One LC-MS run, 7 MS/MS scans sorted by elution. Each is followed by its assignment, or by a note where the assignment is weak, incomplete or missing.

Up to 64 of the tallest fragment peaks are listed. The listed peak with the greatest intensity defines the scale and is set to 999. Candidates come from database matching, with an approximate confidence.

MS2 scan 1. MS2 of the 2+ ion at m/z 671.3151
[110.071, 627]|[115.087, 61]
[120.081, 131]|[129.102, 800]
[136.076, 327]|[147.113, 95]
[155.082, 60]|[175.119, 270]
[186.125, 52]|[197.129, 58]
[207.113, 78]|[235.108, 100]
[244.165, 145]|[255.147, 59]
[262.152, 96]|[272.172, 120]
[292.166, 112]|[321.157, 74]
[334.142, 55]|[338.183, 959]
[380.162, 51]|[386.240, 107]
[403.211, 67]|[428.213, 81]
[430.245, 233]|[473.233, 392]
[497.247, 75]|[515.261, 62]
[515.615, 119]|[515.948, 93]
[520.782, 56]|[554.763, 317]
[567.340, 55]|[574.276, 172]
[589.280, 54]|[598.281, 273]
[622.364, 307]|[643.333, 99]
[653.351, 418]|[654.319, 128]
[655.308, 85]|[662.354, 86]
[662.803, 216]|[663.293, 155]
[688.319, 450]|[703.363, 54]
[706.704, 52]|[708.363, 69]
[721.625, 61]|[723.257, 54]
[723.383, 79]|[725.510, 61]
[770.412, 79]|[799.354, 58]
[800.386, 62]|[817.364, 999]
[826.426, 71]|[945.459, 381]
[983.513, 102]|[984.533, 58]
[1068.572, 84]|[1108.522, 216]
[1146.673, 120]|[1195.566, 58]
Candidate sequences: not identified
Observed mass: 1340.616 Da

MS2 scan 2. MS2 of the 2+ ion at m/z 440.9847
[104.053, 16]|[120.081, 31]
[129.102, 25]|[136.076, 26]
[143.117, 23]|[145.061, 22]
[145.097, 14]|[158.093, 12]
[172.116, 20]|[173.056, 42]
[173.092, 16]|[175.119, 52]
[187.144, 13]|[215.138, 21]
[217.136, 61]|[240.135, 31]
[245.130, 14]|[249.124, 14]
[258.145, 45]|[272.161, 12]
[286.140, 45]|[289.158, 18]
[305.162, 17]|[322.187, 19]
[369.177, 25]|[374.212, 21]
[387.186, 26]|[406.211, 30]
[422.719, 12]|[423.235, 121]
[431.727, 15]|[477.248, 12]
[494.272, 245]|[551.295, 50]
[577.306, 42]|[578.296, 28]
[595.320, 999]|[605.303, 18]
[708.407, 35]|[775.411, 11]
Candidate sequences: none found
Observed mass: 879.955 Da
Seems to contain ions of: DGITATFR (2+, m/z 440.73): b2+ = 173.056; y1+ = 175.119; b3+ = 286.140; y2+ = 322.187; b4+ = 387.186; y3+ = 423.235; y4+ = 494.272; y5+ = 595.320; y6+ = 708.407

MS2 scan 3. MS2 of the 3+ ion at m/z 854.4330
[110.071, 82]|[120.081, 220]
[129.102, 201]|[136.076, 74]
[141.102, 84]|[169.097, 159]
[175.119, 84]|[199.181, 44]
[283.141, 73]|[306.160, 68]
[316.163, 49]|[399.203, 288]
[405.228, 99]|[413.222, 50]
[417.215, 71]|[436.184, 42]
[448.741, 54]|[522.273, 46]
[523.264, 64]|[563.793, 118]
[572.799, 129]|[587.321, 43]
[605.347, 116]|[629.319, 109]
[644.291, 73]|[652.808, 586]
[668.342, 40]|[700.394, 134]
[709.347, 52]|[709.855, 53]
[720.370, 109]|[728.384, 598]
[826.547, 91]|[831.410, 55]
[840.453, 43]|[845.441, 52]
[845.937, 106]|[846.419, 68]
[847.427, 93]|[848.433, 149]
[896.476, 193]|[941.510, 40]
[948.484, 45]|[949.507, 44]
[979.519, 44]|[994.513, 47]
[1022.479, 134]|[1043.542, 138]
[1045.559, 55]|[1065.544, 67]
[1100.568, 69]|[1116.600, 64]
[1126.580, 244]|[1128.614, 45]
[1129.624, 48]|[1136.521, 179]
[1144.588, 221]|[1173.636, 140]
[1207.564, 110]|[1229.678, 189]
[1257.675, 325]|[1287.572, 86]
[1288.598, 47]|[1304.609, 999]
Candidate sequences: unknown
Observed mass: 2560.277 Da

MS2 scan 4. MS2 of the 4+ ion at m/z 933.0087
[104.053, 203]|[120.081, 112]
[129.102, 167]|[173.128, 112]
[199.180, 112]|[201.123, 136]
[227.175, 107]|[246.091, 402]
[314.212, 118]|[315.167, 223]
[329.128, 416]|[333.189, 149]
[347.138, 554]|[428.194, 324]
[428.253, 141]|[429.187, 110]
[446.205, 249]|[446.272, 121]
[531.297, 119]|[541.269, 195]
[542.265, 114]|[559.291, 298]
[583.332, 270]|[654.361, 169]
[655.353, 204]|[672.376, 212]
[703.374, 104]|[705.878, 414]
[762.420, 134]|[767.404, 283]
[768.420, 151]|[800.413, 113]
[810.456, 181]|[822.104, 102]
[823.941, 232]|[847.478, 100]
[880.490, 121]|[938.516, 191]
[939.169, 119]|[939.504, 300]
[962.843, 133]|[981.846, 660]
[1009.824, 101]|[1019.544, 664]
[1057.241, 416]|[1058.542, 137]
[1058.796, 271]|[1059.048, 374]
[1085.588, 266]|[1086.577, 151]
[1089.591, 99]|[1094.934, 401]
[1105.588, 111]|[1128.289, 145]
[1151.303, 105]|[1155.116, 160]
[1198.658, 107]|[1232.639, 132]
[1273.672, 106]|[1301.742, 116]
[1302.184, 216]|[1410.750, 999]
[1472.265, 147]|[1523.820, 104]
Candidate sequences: not identified
Observed mass: 3728.006 Da

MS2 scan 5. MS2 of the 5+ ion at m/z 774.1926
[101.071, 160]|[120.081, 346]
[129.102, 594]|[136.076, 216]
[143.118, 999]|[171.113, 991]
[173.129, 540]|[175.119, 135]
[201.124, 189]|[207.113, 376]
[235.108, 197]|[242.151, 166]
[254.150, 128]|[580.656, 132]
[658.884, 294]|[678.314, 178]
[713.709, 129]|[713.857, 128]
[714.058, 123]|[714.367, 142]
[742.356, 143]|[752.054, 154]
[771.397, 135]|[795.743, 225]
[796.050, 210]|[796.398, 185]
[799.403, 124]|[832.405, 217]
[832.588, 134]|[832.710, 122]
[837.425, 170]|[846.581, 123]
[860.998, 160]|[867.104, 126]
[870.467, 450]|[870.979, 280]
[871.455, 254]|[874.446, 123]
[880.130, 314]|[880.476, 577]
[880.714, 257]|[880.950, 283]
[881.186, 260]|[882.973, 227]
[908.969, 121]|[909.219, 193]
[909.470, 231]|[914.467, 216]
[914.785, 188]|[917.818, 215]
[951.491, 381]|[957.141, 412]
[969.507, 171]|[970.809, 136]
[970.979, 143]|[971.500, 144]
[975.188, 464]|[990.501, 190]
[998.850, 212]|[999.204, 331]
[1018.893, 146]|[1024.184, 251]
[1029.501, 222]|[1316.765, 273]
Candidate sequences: no confident match
Observed mass: 3865.927 Da

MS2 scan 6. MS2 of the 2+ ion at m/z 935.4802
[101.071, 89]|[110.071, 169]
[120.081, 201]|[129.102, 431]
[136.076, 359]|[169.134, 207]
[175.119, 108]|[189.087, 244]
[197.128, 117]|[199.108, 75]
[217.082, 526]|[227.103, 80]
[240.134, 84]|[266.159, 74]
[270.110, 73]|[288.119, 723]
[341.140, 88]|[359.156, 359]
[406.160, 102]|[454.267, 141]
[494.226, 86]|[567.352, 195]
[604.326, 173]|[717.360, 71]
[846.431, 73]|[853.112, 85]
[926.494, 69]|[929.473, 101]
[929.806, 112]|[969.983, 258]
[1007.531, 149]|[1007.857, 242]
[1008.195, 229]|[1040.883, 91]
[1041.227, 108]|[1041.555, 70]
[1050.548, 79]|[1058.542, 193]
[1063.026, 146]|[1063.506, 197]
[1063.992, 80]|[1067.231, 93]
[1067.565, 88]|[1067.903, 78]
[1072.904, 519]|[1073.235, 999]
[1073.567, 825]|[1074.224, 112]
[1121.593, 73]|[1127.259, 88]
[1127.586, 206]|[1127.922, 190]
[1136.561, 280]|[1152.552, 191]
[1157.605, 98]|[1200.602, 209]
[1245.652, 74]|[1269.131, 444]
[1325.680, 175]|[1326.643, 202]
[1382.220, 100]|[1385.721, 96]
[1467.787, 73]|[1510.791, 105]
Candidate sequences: not identified
Observed mass: 1868.946 Da

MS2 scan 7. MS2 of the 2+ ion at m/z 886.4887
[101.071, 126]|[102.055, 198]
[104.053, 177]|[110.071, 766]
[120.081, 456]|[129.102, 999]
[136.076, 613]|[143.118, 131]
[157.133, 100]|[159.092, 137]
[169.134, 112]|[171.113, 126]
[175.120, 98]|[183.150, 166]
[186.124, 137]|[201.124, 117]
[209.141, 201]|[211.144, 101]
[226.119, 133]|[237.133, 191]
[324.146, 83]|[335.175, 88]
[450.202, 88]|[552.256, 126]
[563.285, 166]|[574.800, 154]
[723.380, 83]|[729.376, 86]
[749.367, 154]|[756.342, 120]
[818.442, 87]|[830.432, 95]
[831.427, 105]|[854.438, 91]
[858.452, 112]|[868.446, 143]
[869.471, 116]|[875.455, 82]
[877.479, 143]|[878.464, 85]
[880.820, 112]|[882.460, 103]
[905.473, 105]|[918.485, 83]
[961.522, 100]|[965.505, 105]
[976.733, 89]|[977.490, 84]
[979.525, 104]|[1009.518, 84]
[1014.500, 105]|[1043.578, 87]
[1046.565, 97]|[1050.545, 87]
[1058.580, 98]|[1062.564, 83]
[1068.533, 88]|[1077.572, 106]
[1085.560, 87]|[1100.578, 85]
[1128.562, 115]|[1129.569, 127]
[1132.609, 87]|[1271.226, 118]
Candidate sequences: unknown
Observed mass: 1770.963 Da

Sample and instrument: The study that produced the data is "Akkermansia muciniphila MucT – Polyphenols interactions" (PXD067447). Sample origin: Akkermansia muciniphila ATCC BAA-835. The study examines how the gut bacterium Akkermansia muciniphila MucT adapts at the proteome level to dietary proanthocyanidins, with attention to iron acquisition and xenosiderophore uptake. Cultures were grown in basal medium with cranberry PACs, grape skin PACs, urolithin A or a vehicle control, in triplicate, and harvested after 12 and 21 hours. Sample conditions: strain: MucT (ATCC BAA-835); material: cells; medium: basal medium; treatment: vehicle control; time: 21 h. Proteolytic enzyme: trypsin. Fragmentation: HCD; instrument: Orbitrap Exploris 480.